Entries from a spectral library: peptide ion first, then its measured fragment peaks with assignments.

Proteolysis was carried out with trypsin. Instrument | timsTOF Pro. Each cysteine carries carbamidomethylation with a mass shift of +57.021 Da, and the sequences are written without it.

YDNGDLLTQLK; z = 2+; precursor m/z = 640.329
249.157 (0.284)  271.104 (0.182)  273.133 (0.302)
278.112 (0.355)  298.158 (0.302)  306.142 (0.213)
336.050 (0.222)  352.158 (0.196)  356.231 (0.196)
370.246 (0.196) [y3-H2O]  371.224 (0.351) [y3-NH3]  371.238 (0.258)
372.224 (0.685)  385.096 (0.298)  393.147 (0.267)
397.173 (0.249)  411.057 (0.267)  416.180 (0.196)
450.225 (0.276)  470.185 (0.182)  480.246 (0.236)
481.251 (0.320)  484.322 (0.196)  490.304 (0.333)
496.241 (0.311)  502.766 (0.182)  510.263 (0.373)
513.264 (0.218)  529.710 (0.311)  549.161 (0.182)
553.294 (0.200)  565.192 (0.182) [b5]  588.352 (0.196)
595.302 (0.249)  595.791 (0.218)  602.385 (1.000) [y5]
611.261 (0.267)  616.257 (0.236)  617.220 (0.187)
631.199 (0.244)  645.325 (0.360)  646.318 (0.351)
657.358 (0.231)  678.221 (0.253)  678.270 (0.302) [b6]
715.468 (0.604) [y6]  721.425 (0.253)  761.306 (0.196)
798.396 (0.200)  805.408 (0.209)  824.430 (0.369)
830.492 (0.449) [y7]  839.376 (0.182)  860.440 (0.355)
860.462 (0.293)  905.414 (0.231)  960.459 (0.178)
980.511 (0.480)  984.540 (0.209) [y9-NH3]  1001.561 (0.951) [y9]
1003.476 (0.178)  1072.543 (0.187)  1117.581 (0.418)
1143.575 (0.222)
How sure: 0.99

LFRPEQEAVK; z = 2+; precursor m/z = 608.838
246.177 (0.097) [y2]  292.125 (0.056)  299.211 (0.074)
345.188 (0.049)  355.173 (0.076)  384.763 (0.055)
386.722 (0.065)  388.215 (0.051)  398.198 (0.053)
413.203 (0.047)  417.196 (0.075)  417.260 (0.311) [b3]
428.222 (0.070)  437.238 (0.050)  446.080 (0.060)
471.817 (0.051)  475.652 (0.040)  477.239 (0.066) [b8-H2O^2]
485.207 (0.048)  495.280 (0.069)  497.281 (0.048) [b4-NH3]
511.256 (0.055)  513.745 (0.040)  527.219 (0.044)
544.284 (0.050)  555.231 (0.051)  600.323 (0.072) [precursor-NH3^2]
630.331 (0.064)  636.331 (0.054)  643.356 (0.260) [b5]
649.294 (0.047)  658.329 (0.045)  661.387 (0.041)
682.189 (0.049)  706.324 (0.047)  711.354 (0.059)
745.393 (0.043)  754.333 (0.064)  764.399 (0.045)
769.404 (0.044)  770.341 (0.055)  771.411 (0.302) [b6]
782.400 (0.054) [y7-H2O]  788.443 (0.048)  793.411 (0.046)
800.416 (0.163) [y7]  834.411 (0.043)  845.365 (0.041)
872.460 (0.136) [a7]  900.457 (0.631) [b7]  901.501 (0.047)
914.358 (0.055)  929.497 (0.041)  943.478 (0.048)
943.494 (0.228) [a8]  971.495 (0.651) [b8]  1001.542 (0.049)
1042.559 (0.239)  1071.571 (0.064)  1071.798 (0.044)
1086.583 (0.048)  1087.629 (0.058)  1088.577 (0.085)
1216.660 (1.000) [precursor]
How sure: 0.95

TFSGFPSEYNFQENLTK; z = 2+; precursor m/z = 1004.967
323.174 (0.020)  336.152 (0.021) [b3]  351.173 (0.016)
375.163 (0.052) [b4-H2O]  393.173 (0.040) [b4]  438.199 (0.014)
475.285 (0.032) [y4]  477.212 (0.024)  494.237 (0.030)
495.223 (0.024)  504.223 (0.015)  512.249 (0.186) [a5]
522.233 (0.138) [b5-H2O]  540.244 (0.212) [b5]  604.330 (0.033) [y5]
637.295 (0.028) [b6]  732.388 (0.054) [y6]  835.359 (0.026) [b8-H2O]
853.371 (0.028) [b8]  879.460 (0.031) [y7]  987.447 (0.020)
993.493 (0.037) [y8]  1016.434 (0.011) [b9]  1156.553 (0.028) [y9]
1285.606 (0.029) [y10]  1372.638 (0.035) [y11]  1451.667 (0.027) [y12-H2O]
1469.688 (0.605) [y12]  1616.761 (0.069) [y13]  1673.772 (0.057) [y14]
1742.795 (0.019) [y15-H2O]  1760.812 (0.195) [y15]  1961.898 (0.014)
1973.890 (0.021)  1990.908 (0.122)  2008.925 (1.000) [precursor]
How sure: 0.99